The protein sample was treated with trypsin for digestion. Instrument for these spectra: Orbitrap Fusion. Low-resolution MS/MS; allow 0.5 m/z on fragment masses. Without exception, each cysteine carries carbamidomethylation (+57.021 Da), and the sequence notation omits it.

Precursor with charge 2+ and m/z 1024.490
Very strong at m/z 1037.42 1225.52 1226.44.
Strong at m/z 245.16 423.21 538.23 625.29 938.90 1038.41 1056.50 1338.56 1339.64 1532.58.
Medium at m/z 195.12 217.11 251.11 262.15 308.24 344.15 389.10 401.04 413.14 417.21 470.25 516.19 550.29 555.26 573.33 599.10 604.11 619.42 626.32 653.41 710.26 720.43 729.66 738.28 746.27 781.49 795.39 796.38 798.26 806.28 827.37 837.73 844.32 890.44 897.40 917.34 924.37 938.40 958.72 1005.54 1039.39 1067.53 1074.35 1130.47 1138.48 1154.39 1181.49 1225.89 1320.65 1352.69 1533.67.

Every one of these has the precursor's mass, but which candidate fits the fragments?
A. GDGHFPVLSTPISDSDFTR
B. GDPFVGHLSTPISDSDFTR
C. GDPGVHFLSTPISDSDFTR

Which one? B, GDPFVGHLSTPISDSDFTR. Ion matches (b and y): 11 for A, 16 for B and 11 for C.

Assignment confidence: secure, 99%
Identified fragments: 389.10: a4 | 417.21: b4 | 423.21: y3 | 516.19: b5 | 538.23: y4 | 555.26: b6-18 | 573.33: b6 | 625.29: y5 | 626.32: y5 isotope | 710.26: b7 | 738.28: y13(2+) | 795.39: a8 | 827.37: y7 | 938.40: y17(2+) | 1037.42: y9 | 1038.41: y9 isotope | 1138.48: y10 | 1225.52: y11 | 1338.56: y12 | 1339.64: y12 isotope | 1532.58: y14 | 1533.67: y14 isotope